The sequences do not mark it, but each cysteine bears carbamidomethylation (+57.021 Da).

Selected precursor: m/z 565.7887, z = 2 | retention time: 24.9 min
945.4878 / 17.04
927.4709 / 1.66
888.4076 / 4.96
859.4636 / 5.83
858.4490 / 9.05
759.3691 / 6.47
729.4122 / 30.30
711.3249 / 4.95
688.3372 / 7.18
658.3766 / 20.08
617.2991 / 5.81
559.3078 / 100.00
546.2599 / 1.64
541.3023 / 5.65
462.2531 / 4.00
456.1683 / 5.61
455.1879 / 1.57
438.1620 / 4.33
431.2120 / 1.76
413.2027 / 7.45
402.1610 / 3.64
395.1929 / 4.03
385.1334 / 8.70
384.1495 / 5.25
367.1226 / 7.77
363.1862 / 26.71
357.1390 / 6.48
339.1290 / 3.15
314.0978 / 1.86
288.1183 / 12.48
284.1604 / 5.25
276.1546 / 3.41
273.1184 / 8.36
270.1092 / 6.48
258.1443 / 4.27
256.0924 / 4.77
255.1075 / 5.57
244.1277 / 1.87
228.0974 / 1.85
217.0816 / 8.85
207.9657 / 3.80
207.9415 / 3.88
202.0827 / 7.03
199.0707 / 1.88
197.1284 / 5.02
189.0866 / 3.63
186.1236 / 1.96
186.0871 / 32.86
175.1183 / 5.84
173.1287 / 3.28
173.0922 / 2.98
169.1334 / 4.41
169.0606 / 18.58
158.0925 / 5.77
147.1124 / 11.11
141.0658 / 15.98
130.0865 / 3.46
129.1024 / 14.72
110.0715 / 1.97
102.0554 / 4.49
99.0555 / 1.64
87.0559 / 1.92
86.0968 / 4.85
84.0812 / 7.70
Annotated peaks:
y1: 147.11
y2: 276.15
y3: 363.19
y4: 462.25
y5: 559.31
y6: 658.38
y7: 729.41
y8: 858.45
y9: 945.49
b2: 186.09
b3: 273.12
b4: 402.16
y1-H2O: 129.10
y1-NH3: 130.09
y2-H2O: 258.14
y5-H2O: 541.30
y9-H2O: 927.47
b2-NH3: 169.06
b3-H2O: 255.11
b3-NH3: 256.09
b4-H2O: 384.15
b4-NH3: 385.13
b5-H2O: 455.19
b5-NH3: 456.17
a2: 158.09
VP-CO internal: 169.13
SE-CO internal: 189.09
VP internal: 197.13
SE-H2O internal: 199.07
NS internal: 202.08
SE internal: 217.08
SEA-H2O internal: 270.11
PVS internal: 284.16
SEA internal: 288.12
PVSE internal: 413.20
Imm-K-NH3: 84.08
Imm-N: 87.06
Imm-E: 102.06
Putative peptide: ANSEAVPVSEK (0.99)
Calculated monoisotopic mass: 1129.5615 Da
Bonds covered: 9 of 10
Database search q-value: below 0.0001
Source protein: Transketolase (RAM_03330, A0A9R0NR95)
Position in protein: 169-179
Species: Amycolatopsis mediterranei
Order taken from the database: A1-N2

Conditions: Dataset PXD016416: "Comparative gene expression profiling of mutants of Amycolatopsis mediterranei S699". Sample from Amycolatopsis mediterranei S699. The sample: material: cells. The peptides come from proteins digested with trypsin. Measured on Q Exactive.